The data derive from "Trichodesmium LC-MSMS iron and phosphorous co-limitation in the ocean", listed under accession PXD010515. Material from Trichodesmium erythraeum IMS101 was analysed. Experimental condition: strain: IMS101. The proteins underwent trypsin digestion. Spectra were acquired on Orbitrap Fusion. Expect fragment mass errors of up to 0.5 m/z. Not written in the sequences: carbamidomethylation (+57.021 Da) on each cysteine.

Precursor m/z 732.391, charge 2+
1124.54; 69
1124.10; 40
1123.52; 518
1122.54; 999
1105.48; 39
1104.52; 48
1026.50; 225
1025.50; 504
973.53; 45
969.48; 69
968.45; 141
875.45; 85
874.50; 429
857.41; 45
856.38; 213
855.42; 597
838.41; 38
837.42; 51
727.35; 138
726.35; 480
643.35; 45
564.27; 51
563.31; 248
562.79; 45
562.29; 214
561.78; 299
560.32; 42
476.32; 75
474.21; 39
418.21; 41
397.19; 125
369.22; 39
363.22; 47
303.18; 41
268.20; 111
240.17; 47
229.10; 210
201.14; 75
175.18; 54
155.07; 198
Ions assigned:
  175.18 y1 +R
  363.22 y3 +TS
  476.32 y4 +I
  563.31 y5 +S
  726.35 y6 +Y
  855.42 y7 +E
  968.45 y8 +I
  1025.50 y9 +G
  1122.54 y10 +P
  561.78 y10++
  229.10 b2 +ID
  837.42 y7-H2O
  1104.52 y10-H2O
  201.14 a2
  564.27 y5 13C
  727.35 y6 13C
  856.38 y7 13C
  969.48 y8 13C
  1026.50 y9 13C
  1123.52 y10 13C
Top hit: IDIPGIEYSITSR (99%)
Modifications: none
Calculated monoisotopic mass: 1462.7668 Da
Matched intensity: 74%
Backbone bonds with an ion: 10 of 12
Organism: Trichodesmium erythraeum
Precursor neutral mass: 1462.767 Da